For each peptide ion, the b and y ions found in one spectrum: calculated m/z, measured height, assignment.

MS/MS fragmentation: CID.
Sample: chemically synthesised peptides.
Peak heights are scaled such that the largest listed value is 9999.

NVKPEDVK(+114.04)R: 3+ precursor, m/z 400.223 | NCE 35
857.448 | 200 = y(6)
683.336 | 1100 = b(6)
631.352 | 400 = y(4)
568.309 | 300 = b(5)
542.809 | 4199 = y(8)^2
516.325 | 400 = y(3)
512.775 | 400 = b(8)^2
493.275 | 9999 = y(7)^2
429.227 | 3401 = y(6)^2
417.257 | 2800 = y(2)
391.706 | 900 = b(7)^2
380.701 | 1700 = y(5)^2
342.214 | 1100 = b(3)
316.180 | 1000 = y(4)^2
284.658 | 100 = b(5)^2
258.666 | 1600 = y(3)^2
214.119 | 1200 = b(2)
209.132 | 200 = y(2)^2
175.119 | 1100 = y(1)

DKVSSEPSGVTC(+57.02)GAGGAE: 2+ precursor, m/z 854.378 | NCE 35
1464.627 | 488 = y(16)
1432.637 | 244 = b(15)
1375.616 | 1463 = b(14)
1365.559 | 732 = y(15)
1304.579 | 244 = b(13)
1278.527 | 732 = y(14)
1247.557 | 975 = b(12)
1191.495 | 732 = y(13)
1087.527 | 1219 = b(11)
1062.452 | 9999 = y(12)
986.479 | 5122 = b(10)
965.399 | 244 = y(11)
887.411 | 488 = b(9)
878.367 | 732 = y(10)
830.389 | 975 = b(8)
821.346 | 732 = y(9)
796.865 | 2683 = y(17)^2
780.852 | 9023 = b(17)^2
745.333 | 975 = b(16)^2
743.357 | 488 = b(7)
722.277 | 5122 = y(8)
716.822 | 488 = b(15)^2
688.312 | 244 = b(14)^2
646.304 | 5610 = b(6)
621.230 | 1219 = y(7)
517.262 | 488 = b(5)
461.199 | 488 = y(6)
444.209 | 244 = b(9)^2
430.230 | 488 = b(4)
343.198 | 488 = b(3)
333.140 | 488 = y(4)

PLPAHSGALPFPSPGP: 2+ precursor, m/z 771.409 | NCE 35
1331.674 | 800 = y(14)
1272.674 | 4499 = b(13)
1185.641 | 300 = b(12)
1163.584 | 200 = y(12)
1088.589 | 8798 = b(11)
1026.526 | 700 = y(11)
941.520 | 600 = b(10)
939.493 | 200 = y(10)
882.472 | 100 = y(9)
844.468 | 9999 = b(9)
811.435 | 1899 = y(8)
731.383 | 1899 = b(8)
722.883 | 400 = y(15)^2
713.878 | 1999 = b(15)^2
698.351 | 8300 = y(7)
685.367 | 300 = b(14)^2
666.341 | 6201 = y(14)^2
660.346 | 100 = b(7)
636.840 | 500 = b(13)^2
603.325 | 100 = b(6)
601.298 | 500 = y(6)
593.324 | 200 = b(12)^2
544.798 | 100 = b(11)^2
516.293 | 500 = b(5)
454.230 | 3300 = y(5)
357.177 | 200 = y(4)
270.145 | 3501 = y(3)

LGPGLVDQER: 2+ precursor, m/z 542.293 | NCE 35
913.474 | 200 = y(8)
816.421 | 300 = y(7)
759.400 | 400 = y(6)
652.366 | 200 = b(7)
646.315 | 2199 = y(5)
547.247 | 100 = y(4)
485.751 | 1500 = y(9)^2
457.241 | 9999 = y(8)^2
438.271 | 1000 = b(5)
432.220 | 700 = y(3)
325.187 | 200 = b(4)
304.162 | 100 = y(2)
268.166 | 100 = b(3)

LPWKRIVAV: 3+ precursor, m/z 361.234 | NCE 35
484.806 | 9999 = y(8)^2
482.808 | 5400 = b(8)^2
447.290 | 600 = b(7)^2
436.279 | 2600 = y(7)^2
343.240 | 500 = y(6)^2
288.192 | 300 = y(3)
211.144 | 400 = b(2)
189.123 | 200 = y(2)
118.086 | 500 = y(1)

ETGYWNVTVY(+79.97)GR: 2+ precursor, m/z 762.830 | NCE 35
1350.540 | 200 = b(11)
1294.562 | 300 = y(10)
1293.519 | 200 = b(10)
1237.540 | 200 = y(9)
1074.477 | 3100 = y(8)
1050.489 | 600 = b(9)
951.421 | 200 = b(8)
888.398 | 4099 = y(7)
850.373 | 1300 = b(7)
774.355 | 2199 = y(6)
751.305 | 600 = b(6)
698.308 | 1000 = y(11)^2
675.286 | 9999 = y(5)
647.784 | 1600 = y(10)^2
637.262 | 800 = b(5)
619.274 | 2700 = y(9)^2
574.238 | 2199 = y(4)
537.742 | 700 = y(8)^2
475.170 | 4799 = y(3)
451.182 | 200 = b(4)
444.702 | 200 = y(7)^2
288.119 | 100 = b(3)
232.140 | 300 = y(2)

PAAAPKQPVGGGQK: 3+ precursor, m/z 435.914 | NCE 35
770.416 | 100 = y(8)
664.378 | 400 = b(7)
642.357 | 3501 = y(7)
604.841 | 1400 = y(13)^2
569.322 | 1899 = y(12)^2
545.304 | 300 = y(6)
536.319 | 2300 = b(6)
533.804 | 500 = y(11)^2
498.285 | 1100 = y(10)^2
446.236 | 1500 = y(5)
430.753 | 9999 = b(9)^2
408.224 | 300 = b(5)
389.214 | 200 = y(4)
385.711 | 300 = y(8)^2
381.219 | 200 = b(8)^2
332.692 | 500 = b(7)^2
321.682 | 1899 = y(7)^2
311.171 | 800 = b(4)
273.156 | 100 = y(6)^2
268.663 | 200 = b(6)^2
240.134 | 500 = b(3)
195.111 | 100 = y(4)^2
169.097 | 700 = b(2)

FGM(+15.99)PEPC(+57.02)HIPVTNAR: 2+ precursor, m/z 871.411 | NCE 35
1567.703 | 200 = b(14)
1496.666 | 100 = b(13)
1390.690 | 1700 = y(12)
1293.637 | 200 = y(11)
1281.575 | 200 = b(11)
1164.594 | 5497 = y(10)
1085.454 | 4899 = b(9)
1067.542 | 400 = y(9)
972.370 | 1200 = b(8)
907.511 | 1100 = y(8)
835.311 | 500 = b(7)
797.877 | 400 = y(14)^2
784.355 | 100 = b(14)^2
770.452 | 1899 = y(7)
769.366 | 1200 = y(13)^2
695.848 | 4499 = y(12)^2
657.368 | 9999 = y(6)
582.801 | 2099 = y(10)^2
578.228 | 500 = b(5)
560.315 | 200 = y(5)
486.689 | 200 = b(8)^2
461.247 | 600 = y(4)
454.259 | 100 = y(8)^2
360.199 | 100 = y(3)
352.133 | 400 = b(3)

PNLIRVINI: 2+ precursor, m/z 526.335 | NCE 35
954.609 | 1899 = y(8)
920.568 | 1600 = b(8)
840.567 | 5497 = y(7)
806.525 | 9999 = b(7)
727.482 | 6098 = y(6)
693.441 | 2700 = b(6)
614.398 | 4199 = y(5)
594.372 | 1700 = b(5)
460.787 | 7797 = b(8)^2
458.297 | 400 = y(4)
438.271 | 1400 = b(4)
420.787 | 200 = y(7)^2
403.766 | 3200 = b(7)^2
359.229 | 600 = y(3)
347.224 | 700 = b(6)^2
325.187 | 3401 = b(3)
307.703 | 200 = y(5)^2
297.690 | 400 = b(5)^2
246.145 | 3601 = y(2)
212.103 | 5297 = b(2)

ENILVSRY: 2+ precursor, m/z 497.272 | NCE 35
812.462 | 1600 = b(7)
750.451 | 700 = y(6)
656.361 | 100 = b(6)
637.367 | 3000 = y(5)
569.329 | 1700 = b(5)
524.283 | 4599 = y(4)
470.261 | 900 = b(4)
425.214 | 9999 = y(3)
406.735 | 1400 = b(7)^2
375.729 | 200 = y(6)^2
357.177 | 1200 = b(3)
338.182 | 500 = y(2)
244.093 | 1100 = b(2)
182.081 | 1200 = y(1)

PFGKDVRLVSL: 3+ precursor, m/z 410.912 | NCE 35
686.456 | 300 = y(6)
587.388 | 100 = y(5)
567.338 | 2400 = y(10)^2
550.317 | 9999 = b(10)^2
545.272 | 300 = b(5)
506.801 | 5698 = b(9)^2
493.803 | 1300 = y(9)^2
457.266 | 500 = b(8)^2
430.245 | 100 = b(4)
401.245 | 400 = y(7)^2
400.724 | 600 = b(7)^2
343.732 | 100 = y(6)^2
273.140 | 500 = b(5)^2
245.128 | 500 = b(2)
219.134 | 1600 = y(2)
132.102 | 800 = y(1)

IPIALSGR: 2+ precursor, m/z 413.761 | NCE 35
713.430 | 900 = y(7)
616.378 | 2700 = y(6)
595.381 | 100 = b(6)
508.349 | 300 = b(5)
503.294 | 2099 = y(5)
432.257 | 2099 = y(4)
395.265 | 1400 = b(4)
357.219 | 9999 = y(7)^2
324.228 | 5297 = b(3)
319.172 | 800 = y(3)
308.692 | 400 = y(6)^2
232.140 | 300 = y(2)
211.144 | 4799 = b(2)
175.119 | 100 = y(1)

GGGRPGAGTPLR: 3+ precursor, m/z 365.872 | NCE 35
711.353 | 300 = b(9)
610.306 | 200 = b(8)
553.284 | 700 = b(7)
543.325 | 300 = y(5)
491.283 | 2099 = y(10)^2
486.303 | 200 = y(4)
482.247 | 9999 = b(6)
462.772 | 100 = y(9)^2
461.249 | 200 = b(11)^2
385.256 | 3798 = y(3)
356.180 | 2700 = b(9)^2
328.173 | 400 = b(4)
305.656 | 400 = b(8)^2
288.203 | 400 = y(2)
277.146 | 1899 = b(7)^2
272.166 | 200 = y(5)^2
243.655 | 300 = y(4)^2
241.627 | 200 = b(6)^2
213.116 | 100 = b(5)^2
193.132 | 1100 = y(3)^2
175.119 | 300 = y(1)
164.590 | 100 = b(4)^2
115.050 | 400 = b(2)

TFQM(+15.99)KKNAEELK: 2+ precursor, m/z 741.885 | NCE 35
1336.657 | 930 = b(11)
1234.646 | 1395 = y(10)
1223.573 | 8373 = b(10)
1106.587 | 2093 = y(9)
1094.530 | 3720 = b(9)
965.487 | 2093 = b(8)
959.552 | 5117 = y(8)
894.450 | 930 = b(7)
831.457 | 7441 = y(7)
780.407 | 1860 = b(6)
703.362 | 5580 = y(6)
691.361 | 1860 = y(11)^2
668.832 | 9999 = b(11)^2
652.312 | 930 = b(5)
617.827 | 3257 = y(10)^2
612.290 | 1395 = b(10)^2
589.319 | 1860 = y(5)
553.797 | 698 = y(9)^2
547.769 | 698 = b(9)^2
524.217 | 2558 = b(4)
518.282 | 1163 = y(4)
480.280 | 465 = y(8)^2
389.239 | 1628 = y(3)
377.182 | 1163 = b(3)
260.197 | 2790 = y(2)
249.123 | 1628 = b(2)